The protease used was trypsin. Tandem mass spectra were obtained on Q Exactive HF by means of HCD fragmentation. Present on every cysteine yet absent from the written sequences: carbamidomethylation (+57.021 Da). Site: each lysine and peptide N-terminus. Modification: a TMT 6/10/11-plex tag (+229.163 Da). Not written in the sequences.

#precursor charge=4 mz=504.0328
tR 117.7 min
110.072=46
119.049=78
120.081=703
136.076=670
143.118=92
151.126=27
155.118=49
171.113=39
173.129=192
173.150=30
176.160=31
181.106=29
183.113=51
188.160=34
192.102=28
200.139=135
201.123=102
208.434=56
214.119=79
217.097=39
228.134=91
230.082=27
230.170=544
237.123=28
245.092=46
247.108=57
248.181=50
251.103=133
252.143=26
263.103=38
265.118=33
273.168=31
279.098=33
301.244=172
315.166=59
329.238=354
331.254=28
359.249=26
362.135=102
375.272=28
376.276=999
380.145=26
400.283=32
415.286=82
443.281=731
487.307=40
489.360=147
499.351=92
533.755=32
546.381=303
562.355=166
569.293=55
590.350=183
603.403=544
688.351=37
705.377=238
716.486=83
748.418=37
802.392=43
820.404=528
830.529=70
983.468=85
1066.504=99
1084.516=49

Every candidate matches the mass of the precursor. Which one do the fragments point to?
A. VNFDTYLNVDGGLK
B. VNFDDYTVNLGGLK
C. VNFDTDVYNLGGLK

It's B: VNFDDYTVNLGGLK. Matching b and y ions: 8 for A, 13 for B and 10 for C.

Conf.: 99%
Annotated peaks: 120.081 imm(F); 136.076 imm(Y); 143.118 int(LG-CO); 171.113 int(LG); 173.129 int(TV-CO); 183.113 int(TV-H2O); 200.139 int(NL-CO); 201.123 int(TV); 214.119 int(VN); 228.134 int(NL); 230.170 intact tag; 237.123 int(YT-CO); 247.108 int(YT-H2O); 251.103 int(DY-CO); 263.103 int(FD); 265.118 int(YT); 279.098 int(DY); 301.244 a1+; 315.166 int(TVN); 329.238 b1+; 359.249 y1-NH3+; 362.135 int(DYT-H2O); 376.276 y1+; 380.145 int(DYT); 415.286 a2+; 443.281 b2+; 489.360 y2+; 546.381 y3+; 562.355 a3+; 590.350 b3+; 603.403 y4+; 688.351 b4-NH3+; 705.377 b4+; 716.486 y5+; 802.392 b5-H2O+; 820.404 b5+; 830.529 y6+; 983.468 b6+; 1066.504 b7-H2O+; 1084.516 b7+